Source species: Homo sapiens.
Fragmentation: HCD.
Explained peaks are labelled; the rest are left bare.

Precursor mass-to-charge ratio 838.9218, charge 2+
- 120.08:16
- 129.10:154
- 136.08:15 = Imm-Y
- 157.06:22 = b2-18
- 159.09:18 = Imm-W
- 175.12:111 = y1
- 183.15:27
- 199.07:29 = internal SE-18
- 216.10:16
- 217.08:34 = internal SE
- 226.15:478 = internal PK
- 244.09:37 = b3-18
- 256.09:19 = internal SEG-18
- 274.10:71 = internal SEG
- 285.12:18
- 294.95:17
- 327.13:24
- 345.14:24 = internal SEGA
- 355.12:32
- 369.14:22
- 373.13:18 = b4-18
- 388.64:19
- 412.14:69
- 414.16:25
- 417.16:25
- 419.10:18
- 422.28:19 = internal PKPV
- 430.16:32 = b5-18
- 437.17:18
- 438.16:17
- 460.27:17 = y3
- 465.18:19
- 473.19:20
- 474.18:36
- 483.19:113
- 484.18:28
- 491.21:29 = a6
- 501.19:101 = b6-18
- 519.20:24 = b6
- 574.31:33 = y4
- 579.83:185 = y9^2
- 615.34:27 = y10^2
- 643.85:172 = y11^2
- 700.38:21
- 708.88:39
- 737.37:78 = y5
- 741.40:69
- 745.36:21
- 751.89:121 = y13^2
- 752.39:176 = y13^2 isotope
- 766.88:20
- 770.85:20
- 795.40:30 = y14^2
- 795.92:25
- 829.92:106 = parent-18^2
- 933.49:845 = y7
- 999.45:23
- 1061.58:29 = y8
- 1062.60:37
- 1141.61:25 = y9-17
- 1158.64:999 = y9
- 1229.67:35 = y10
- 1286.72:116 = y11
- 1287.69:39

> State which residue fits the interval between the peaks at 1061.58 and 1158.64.
Gap of 97.06 observed, consistent with residue mass 97.05 for proline (P).

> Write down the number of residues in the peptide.
15 residues long.

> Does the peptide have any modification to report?
No modifications to list.

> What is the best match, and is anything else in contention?
SSSEGAPKPVYNWVR
Probability: 0.99

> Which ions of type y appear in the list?
y1, y3, y4, y5, y7, y8, y9, y10, y11, y13 and y14.

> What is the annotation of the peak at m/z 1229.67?
The ion at m/z 1229.67 is y10, corresponding to the last 10 residues (APKPVYNWVR), charge 1+.